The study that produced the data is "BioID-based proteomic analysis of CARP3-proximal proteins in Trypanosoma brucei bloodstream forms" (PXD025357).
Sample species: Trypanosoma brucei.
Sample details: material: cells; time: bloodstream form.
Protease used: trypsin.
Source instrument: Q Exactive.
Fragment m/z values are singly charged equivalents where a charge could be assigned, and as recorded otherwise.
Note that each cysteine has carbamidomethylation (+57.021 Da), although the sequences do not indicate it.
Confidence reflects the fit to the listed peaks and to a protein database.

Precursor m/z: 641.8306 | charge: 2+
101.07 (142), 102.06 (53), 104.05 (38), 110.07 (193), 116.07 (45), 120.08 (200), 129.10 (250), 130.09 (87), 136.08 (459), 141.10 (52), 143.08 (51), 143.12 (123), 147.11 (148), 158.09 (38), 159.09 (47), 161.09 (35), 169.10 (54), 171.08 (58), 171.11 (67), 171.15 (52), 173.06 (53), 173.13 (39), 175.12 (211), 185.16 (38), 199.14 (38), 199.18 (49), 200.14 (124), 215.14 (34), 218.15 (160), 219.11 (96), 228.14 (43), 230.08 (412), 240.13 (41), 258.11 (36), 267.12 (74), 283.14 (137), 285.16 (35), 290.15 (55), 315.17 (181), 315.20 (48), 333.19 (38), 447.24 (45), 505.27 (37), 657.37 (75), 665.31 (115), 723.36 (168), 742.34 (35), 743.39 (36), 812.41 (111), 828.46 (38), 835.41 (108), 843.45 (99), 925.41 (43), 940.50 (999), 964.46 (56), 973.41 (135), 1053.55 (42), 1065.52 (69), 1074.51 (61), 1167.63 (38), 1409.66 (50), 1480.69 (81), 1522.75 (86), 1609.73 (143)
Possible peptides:
1) N[+0.9840]GGLPWARPDAK | very strong, 99%
PTMs: deamidation on N1 | Precursor error: +0.0 ppm | Matched intensity: 45% | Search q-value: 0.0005 | Neutral mass: 1281.647 Da
Identified fragments: 129.10 y(1)-H2O, 130.09 y(1)-NH3, 147.11 y(1), 159.09 imm(W), 173.06 b(2), 200.14 y(2)-H2O, 218.15 y(2), 228.14 internal GGL, 230.08 b(3), 315.17 y(3)-H2O, 657.37 y(6), 723.36 internal PWARPD, 835.41 b(8)-H2O, 843.45 y(7), 940.50 y(8), 1065.52 b(10), 1167.63 y(11)